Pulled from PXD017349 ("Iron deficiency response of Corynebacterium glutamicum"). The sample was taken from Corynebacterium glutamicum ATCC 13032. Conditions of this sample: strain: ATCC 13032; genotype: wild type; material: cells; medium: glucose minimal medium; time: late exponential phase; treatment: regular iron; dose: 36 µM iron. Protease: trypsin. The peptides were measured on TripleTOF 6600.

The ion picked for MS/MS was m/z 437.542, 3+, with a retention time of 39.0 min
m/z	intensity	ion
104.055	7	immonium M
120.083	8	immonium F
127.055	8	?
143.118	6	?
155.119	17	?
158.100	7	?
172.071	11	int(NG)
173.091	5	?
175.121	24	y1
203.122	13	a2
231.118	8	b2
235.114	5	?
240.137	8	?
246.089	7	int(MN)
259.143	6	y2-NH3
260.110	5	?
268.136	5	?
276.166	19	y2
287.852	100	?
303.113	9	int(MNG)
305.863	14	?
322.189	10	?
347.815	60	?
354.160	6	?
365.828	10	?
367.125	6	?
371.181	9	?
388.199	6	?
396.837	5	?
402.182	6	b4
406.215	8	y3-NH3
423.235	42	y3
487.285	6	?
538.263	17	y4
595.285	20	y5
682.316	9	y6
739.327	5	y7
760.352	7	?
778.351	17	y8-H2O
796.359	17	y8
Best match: VMNGIGGSGDFTR
How sure: high
Competing matches: none close
Modified residues: none; Molecular formula: C54H87N17O19S; Order taken from the database: V1-M2, N3-G4